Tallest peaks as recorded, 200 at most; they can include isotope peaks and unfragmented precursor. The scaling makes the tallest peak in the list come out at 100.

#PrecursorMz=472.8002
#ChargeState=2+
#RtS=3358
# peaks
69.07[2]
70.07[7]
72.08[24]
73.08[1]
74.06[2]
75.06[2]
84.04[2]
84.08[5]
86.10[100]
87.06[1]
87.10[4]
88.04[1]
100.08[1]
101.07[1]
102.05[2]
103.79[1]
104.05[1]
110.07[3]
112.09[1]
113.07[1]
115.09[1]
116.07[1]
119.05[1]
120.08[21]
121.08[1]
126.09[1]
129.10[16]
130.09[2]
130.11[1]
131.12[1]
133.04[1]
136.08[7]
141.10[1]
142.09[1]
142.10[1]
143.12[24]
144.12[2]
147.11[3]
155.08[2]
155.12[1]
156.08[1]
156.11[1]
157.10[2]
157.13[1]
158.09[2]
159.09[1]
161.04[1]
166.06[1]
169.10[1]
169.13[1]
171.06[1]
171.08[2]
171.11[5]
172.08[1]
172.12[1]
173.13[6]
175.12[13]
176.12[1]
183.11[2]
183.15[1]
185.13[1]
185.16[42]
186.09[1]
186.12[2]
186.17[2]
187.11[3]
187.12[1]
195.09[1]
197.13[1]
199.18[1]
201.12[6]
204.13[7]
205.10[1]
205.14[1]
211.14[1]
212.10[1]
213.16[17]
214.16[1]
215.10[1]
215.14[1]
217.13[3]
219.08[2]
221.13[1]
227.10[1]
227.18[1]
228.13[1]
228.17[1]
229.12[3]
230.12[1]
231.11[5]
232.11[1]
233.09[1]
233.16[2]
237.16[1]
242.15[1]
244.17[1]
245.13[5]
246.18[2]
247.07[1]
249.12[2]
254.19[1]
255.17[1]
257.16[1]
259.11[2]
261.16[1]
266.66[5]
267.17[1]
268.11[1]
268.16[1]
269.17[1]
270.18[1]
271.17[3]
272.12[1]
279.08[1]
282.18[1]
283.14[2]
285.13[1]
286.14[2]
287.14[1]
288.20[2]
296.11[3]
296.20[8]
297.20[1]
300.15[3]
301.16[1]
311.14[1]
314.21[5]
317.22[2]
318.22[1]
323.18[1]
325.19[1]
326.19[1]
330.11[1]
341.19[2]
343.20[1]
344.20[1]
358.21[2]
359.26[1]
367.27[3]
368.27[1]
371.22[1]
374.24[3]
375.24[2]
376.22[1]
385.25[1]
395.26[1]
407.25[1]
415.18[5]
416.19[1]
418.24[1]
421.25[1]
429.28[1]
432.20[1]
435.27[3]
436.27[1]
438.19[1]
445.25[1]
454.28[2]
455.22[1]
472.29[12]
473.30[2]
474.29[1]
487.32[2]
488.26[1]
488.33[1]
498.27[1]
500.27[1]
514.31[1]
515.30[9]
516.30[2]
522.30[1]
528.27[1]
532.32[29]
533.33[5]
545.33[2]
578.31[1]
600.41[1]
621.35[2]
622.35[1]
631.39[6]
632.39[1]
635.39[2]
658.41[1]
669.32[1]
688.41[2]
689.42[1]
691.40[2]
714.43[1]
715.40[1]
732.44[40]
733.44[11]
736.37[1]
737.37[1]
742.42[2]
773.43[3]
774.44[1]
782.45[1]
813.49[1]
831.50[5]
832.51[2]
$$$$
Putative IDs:
1) IVTVPFLR 99%
Mods: none | Chemical formula: C46H77N11O10 | Intensity explained: 64% | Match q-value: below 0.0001 | Order not fixed by the main ion series: none
Annotation: immonium P (70.07), immonium V (72.08), immonium V+i (73.08), immonium T (74.06), immonium L/I (86.10), immonium L/I+i (87.10), immonium R-NH3 (112.09), immonium F (120.08), immonium F+i (121.08), y_1-NH3 (158.09), int(VP-CO) (169.13), int(VT-CO) (173.13), y_1 (175.12), y_1+i (176.12), int(VT-H2O) (183.11), a_2 (185.16), a_2+i (186.17), int(VP) (197.13), int(VT) (201.12), b_2 (213.16), int(PF-CO) (217.13), int(FL-CO) (233.16), int(PF) (245.13), int(FL) (261.16), y_4(2+) (266.66), y_4(2+)+i (267.17), y_2-NH3 (271.17), y_2 (288.20), b_3-H2O (296.20), b_3-H2O+i (297.20), b_3 (314.21), int(VPF) (344.20), y_6-NH3(2+) (358.21), b_4-H2O (395.26), y_7-H2O(2+) (407.25), y_3-NH3 (418.24), y_3 (435.27), y_3+i (436.27), y_4-H2O (514.31), y_4-NH3 (515.30), y_4-NH3+i (516.30), y_4 (532.32), y_4+i (533.33), y_5 (631.39), y_5+i (632.39), y_6-H2O (714.43), y_6 (732.44), y_6+i (733.44), y_7-H2O (813.49), y_7 (831.50), y_7+i (832.51)
Looks chimeric with: DVKPDNFLIGLGK, charge 3, m/z 472.60; its peaks: y_1 (147.11), y_2 (204.13), b_2 (215.10), y_3 (317.22), b_3 (343.20), y_4 (374.24), y_5 (487.32), y_6 (600.41), b_6 (669.32)

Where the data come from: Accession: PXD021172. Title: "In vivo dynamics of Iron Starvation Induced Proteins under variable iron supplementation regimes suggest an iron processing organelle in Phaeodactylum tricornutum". The sample analysed here came from Phaeodactylum tricornutum. The sample: material: cells. The sample was digested using trypsin. MS used: Q Exactive Plus.